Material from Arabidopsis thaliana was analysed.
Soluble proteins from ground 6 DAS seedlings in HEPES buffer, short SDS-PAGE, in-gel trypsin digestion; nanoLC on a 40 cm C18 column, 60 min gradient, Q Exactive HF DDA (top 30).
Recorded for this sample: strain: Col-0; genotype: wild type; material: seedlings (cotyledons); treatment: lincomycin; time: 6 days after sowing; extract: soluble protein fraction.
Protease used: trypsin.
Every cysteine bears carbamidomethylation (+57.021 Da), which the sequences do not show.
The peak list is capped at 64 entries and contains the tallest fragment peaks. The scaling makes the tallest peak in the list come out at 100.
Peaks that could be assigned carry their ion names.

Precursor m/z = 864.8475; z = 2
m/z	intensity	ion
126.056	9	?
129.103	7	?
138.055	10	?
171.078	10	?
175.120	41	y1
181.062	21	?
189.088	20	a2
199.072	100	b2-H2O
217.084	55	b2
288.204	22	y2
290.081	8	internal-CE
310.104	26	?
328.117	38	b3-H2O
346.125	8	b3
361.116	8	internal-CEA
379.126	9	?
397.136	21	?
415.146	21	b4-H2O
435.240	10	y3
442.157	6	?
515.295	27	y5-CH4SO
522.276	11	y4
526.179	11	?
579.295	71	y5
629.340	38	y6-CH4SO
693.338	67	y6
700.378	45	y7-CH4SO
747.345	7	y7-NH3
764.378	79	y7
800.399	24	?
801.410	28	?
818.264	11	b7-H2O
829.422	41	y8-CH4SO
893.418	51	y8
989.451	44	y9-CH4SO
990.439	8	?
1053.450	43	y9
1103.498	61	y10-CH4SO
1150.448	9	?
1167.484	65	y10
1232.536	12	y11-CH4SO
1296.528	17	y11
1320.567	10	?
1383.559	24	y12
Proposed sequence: ESESENCEANGSM(+15.99)LR
ID confidence: confident, 99%
Modifications: oxidation on M13; Monoisotopic mass: 1727.6727 Da; Mass error: +4.5 ppm; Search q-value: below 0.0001; Observed mass: 1727.680 Da; Stretches of unproven order: E1-S2